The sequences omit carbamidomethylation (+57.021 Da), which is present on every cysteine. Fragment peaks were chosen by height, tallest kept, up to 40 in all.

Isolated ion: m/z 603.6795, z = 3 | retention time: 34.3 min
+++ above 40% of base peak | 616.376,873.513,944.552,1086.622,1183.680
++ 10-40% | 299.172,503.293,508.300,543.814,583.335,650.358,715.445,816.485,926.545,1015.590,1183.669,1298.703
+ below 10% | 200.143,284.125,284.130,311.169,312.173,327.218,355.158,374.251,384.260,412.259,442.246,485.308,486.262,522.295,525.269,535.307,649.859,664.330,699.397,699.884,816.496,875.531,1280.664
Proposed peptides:
  AINLVDPAAAGTVIEKAR, 99%
PTMs: none; Formula: C79H137N23O25; Calculated mass: 1808.0156 Da; Error: +0.6 ppm; Backbone bonds with an ion: 13 of 17; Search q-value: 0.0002; Species: Escherichia coli; Neutral mass: 1808.017 Da; Termini: one end was not made by the enzyme; Stretches of unproven order: A1-N3, K16-R18
Annotation:
- 374.251: y(3) +KAR
- 503.293: y(4) +E
- 616.376: y(5) +I
- 715.445: y(6) +V
- 816.496: y(7) +T
- 873.513: y(8) +G
- 944.552: y(9) +A
- 1015.590: y(10) +A
- 508.300: y(10) 2+
- 1086.622: y(11) +A
- 543.814: y(11) 2+
- 1183.680: y(12) +P
- 1298.703: y(13) +D
- 649.859: y(13) 2+
- 699.397: y(14) 2+ +V
- 299.172: b(3) +AIN
- 412.259: b(4) +L
- 486.262: y(4)-NH3
- 926.545: y(9)-H2O
- 535.307: y(11)-NH3 2+
- 583.335: y(12)-H2O 2+
- 384.260: a(4)
- 284.125: int. DPA
- 311.169: int. PAAA
- 650.358: y(13) 2+ M+1

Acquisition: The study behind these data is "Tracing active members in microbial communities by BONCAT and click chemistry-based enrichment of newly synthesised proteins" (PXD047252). Species in the dataset: Saccharomyces cerevisiae and Escherichia coli str. K-12 substr. W3110. Ball-mill lysis, acetone or methanol/chloroform protein extraction, click-chemistry biotin tagging, enrichment on amino acid-blocked streptavidin beads with DTT elution, FASP tryptic digestion; nanoLC timsTOF Pro in PASEF mode. Conditions of this sample: extract: newly synthesised protein eluate (amino acid-blocked streptavidin beads). Peptides were produced with trypsin as the protease. Acquisition instrument: Bruker Daltonics timsTOF series.